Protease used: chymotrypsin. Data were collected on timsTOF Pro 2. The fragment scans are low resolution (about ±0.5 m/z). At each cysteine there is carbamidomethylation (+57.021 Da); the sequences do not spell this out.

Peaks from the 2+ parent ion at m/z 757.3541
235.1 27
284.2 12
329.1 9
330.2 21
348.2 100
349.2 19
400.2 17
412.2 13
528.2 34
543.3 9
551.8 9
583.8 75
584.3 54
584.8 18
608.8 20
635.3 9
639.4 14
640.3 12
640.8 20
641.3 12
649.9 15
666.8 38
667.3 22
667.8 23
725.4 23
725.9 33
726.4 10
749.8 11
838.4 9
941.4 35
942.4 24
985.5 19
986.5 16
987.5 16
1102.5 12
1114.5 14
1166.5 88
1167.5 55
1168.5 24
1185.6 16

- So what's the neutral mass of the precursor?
  It is 1512.694 Da, since (m/z − 1.00728) × 2 gives that value.

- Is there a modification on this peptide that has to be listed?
  Yes: oxidation on M1 and oxidation on M12.

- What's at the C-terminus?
  Tyrosine (Y).

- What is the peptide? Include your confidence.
  M[Oxidation]SLPQGEKVQAM[Oxidation]Y [99%]

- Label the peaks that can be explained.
  348.2 is b3; 1166.5 is y10; 583.8 is y10^2+; 1167.5 is y10 13C; 666.8 is b12^2+; 941.4 is y8; 528.2 is y4; 235.1 is b2; 942.4 is y8 13C; 330.2 is b3-H2O; 400.2 is y3; 1185.6 is b11; 1114.5 is b10; 329.1 is y2